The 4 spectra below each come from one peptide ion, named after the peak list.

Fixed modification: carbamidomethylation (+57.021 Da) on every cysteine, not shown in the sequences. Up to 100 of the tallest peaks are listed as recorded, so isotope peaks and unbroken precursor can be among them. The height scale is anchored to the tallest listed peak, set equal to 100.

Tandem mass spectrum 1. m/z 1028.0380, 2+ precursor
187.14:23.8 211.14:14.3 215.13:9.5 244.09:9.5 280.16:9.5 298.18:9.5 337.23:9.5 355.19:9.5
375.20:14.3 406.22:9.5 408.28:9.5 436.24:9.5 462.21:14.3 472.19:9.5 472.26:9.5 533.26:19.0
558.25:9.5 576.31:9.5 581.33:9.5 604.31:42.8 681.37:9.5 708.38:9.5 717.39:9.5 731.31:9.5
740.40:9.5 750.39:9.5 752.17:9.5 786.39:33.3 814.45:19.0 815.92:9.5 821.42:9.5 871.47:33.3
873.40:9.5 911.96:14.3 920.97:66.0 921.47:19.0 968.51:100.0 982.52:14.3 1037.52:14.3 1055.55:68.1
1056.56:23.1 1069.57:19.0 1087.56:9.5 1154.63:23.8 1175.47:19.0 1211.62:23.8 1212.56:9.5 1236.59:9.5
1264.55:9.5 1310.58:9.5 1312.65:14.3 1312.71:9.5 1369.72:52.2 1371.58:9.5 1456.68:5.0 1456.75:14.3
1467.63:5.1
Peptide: TLPLSSSGTGVSPGPIAASGGGGK (confidence 99%)
Fragment assignments: y5 at 375.20, y7 at 533.26, y8 at 604.31, y9 at 717.39, y10 at 814.45, y11 at 871.47, y12 at 968.51, y13 at 1055.55, y14 at 1154.63, y15 at 1211.62, y16 at 1312.71, y17 at 1369.72, y18 at 1456.75, y20^2+ at 815.92, y22^2+ at 920.97, b12 at 1087.56, y13-18 at 1037.52, y22-18^2+ at 911.96, b6-18 at 581.33, b11-18 at 982.52, b12-18 at 1069.57, a2 at 187.14, y22^2+ M+1 at 921.47

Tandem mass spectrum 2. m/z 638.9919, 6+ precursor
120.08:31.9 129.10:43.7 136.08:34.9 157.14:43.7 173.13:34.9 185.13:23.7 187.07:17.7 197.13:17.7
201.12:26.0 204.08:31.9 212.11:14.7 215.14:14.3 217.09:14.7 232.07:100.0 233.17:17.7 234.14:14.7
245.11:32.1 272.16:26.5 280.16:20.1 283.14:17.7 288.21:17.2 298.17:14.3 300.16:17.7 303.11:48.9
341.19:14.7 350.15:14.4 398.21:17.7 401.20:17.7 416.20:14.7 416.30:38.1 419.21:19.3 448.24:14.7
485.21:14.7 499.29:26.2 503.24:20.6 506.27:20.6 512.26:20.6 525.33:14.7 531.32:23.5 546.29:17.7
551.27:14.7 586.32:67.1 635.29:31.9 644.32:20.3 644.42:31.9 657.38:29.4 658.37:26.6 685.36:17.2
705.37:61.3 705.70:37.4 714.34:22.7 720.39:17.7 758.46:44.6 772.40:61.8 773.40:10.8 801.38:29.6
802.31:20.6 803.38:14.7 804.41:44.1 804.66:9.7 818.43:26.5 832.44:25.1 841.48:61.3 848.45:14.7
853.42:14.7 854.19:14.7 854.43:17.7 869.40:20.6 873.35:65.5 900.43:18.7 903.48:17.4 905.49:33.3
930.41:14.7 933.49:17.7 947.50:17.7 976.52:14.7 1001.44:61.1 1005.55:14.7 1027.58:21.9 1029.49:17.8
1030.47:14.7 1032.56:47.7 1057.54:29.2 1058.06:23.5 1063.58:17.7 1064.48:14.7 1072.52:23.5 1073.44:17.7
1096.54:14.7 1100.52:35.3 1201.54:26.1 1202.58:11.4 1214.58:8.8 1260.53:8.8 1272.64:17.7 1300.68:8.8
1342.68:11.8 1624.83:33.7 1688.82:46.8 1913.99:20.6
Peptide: ACALSIAESCRPGDKVPSIKPNAGEESVM[Oxidation]NLDKLR (confidence 90%)
Fragment assignments: y2 at 288.21, y3 at 416.30, y4 at 531.32, y5 at 644.42, y6 at 758.46, y7 at 905.49, y9^2+ at 546.29, y15 at 1688.82, y19^2+ at 1057.54, y19^3+ at 705.37, b2 at 232.07, b3 at 303.11, b4 at 416.20, b5 at 503.24, y15-64 at 1624.83, b11-18 at 1201.54, a2 at 204.08, PSI-18 internal at 280.16, PNA internal at 283.14, PSI internal at 298.17, SIAE internal at 401.20, y19^3+ M+1 at 705.70

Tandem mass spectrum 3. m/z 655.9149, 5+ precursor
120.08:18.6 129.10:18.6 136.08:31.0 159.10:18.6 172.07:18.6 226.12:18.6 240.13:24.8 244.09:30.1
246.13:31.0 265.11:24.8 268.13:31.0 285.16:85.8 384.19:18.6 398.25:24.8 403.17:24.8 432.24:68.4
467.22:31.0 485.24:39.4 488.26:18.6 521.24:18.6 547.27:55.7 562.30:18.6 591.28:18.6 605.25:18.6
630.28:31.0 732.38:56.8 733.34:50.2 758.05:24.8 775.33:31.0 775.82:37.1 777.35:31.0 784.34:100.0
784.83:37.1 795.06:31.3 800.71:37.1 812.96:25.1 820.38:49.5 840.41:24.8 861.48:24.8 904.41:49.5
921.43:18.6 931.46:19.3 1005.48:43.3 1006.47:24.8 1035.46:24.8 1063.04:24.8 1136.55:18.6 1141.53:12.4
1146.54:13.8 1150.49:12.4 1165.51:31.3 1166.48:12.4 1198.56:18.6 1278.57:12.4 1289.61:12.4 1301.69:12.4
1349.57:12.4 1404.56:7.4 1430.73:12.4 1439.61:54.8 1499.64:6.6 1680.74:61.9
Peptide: SPQATYEVQFGHLQRPTHYNTSWDWAR (confidence 90%)
Fragment assignments: y3 at 432.24, y4 at 547.27, y5 at 733.34, y6 at 820.38, y7 at 921.43, y8 at 1035.46, y18^2+ at 1136.55, y18^3+ at 758.05, y19^3+ at 800.71, b4 at 384.19, b5 at 485.24, b7 at 777.35, y7-17 at 904.41, b5-18 at 467.22, a3 at 285.16, Imm-F at 120.08

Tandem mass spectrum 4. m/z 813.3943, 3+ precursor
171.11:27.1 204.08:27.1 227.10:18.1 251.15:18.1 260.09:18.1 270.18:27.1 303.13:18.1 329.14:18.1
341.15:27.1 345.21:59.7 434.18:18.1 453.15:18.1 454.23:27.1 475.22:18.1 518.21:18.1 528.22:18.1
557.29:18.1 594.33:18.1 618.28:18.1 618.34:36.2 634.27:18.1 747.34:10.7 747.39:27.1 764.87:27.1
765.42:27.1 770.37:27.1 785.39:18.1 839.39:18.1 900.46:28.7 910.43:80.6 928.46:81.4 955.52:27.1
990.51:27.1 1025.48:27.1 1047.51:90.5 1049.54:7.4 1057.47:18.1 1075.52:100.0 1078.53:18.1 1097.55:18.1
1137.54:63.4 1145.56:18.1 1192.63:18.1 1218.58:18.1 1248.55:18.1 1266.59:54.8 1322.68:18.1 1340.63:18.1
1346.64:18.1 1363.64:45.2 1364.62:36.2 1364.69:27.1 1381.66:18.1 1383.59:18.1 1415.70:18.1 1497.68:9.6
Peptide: SGDASRPVSAFPENLYECLPTK (confidence 90%)
Fragment assignments: y3 at 345.21, y5 at 618.34, y7 at 910.43, y10 at 1266.59, y11 at 1363.64, b3 at 260.09, b8 at 770.37, b10 at 928.46, b11 at 1075.52, b15^2+ at 764.87, y11-17 at 1346.64, y12-17^2+ at 747.34, b9-18 at 839.39, b21-18^2+ at 1137.54, PENL internal at 454.23

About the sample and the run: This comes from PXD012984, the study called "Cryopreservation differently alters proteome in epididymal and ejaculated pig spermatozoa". The sample material stems from Sus scrofa domesticus. Sample conditions: material: spermatozoa. Digestion of the proteins employed trypsin. Acquisition was done on TripleTOF 5600.